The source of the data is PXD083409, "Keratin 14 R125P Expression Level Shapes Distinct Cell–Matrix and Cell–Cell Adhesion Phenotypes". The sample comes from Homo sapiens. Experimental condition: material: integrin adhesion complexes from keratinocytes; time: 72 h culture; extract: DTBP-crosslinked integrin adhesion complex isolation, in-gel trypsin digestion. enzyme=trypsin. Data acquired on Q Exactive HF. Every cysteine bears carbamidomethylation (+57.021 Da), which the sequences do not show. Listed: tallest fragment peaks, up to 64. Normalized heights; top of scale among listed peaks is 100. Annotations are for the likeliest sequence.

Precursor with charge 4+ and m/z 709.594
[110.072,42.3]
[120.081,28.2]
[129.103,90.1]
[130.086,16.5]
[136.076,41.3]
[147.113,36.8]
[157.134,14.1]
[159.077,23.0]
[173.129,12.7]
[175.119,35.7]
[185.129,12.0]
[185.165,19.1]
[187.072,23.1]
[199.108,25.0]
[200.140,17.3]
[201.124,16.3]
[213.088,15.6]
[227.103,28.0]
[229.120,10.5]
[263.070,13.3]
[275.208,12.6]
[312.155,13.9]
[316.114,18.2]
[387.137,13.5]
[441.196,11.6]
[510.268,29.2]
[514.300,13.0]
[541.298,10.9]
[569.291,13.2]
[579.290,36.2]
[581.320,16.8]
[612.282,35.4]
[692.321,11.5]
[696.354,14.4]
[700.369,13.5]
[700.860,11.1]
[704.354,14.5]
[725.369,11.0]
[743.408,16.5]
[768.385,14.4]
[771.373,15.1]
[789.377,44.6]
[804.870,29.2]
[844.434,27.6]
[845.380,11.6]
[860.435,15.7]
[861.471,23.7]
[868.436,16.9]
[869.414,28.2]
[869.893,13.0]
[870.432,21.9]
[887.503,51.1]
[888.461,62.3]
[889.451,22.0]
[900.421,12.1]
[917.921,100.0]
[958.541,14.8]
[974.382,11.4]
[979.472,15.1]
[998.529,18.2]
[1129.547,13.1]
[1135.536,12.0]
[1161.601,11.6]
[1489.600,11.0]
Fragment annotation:
147.113,y1
275.208,y2
861.471,y8
998.529,y9
1161.601,y10
696.354,y12^2+
804.870,y14^2+
917.921,y16^2+
612.282,y16^3+
569.291,b6
789.377,b8
129.103,y1-18
130.086,y1-17
844.434,y8-17
771.373,b8-18
870.432,b9-18
541.298,a6
312.155,internal-PDV
387.137,internal-PEC
110.072,imm. H
136.076,imm. Y
Ranked matches: {"SPDVGLYGVIPECGETYHSDLAEAKK": "90%"}
Modified residues: only the fixed ones
Molecular formula: C124H191N31O43S
Matched intensity: 43%
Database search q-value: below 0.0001
Residues the ladder does not order: S1-L6, Y7-G8, V9-I10, P11-E12, C13-G14, E15-T16, S19-A24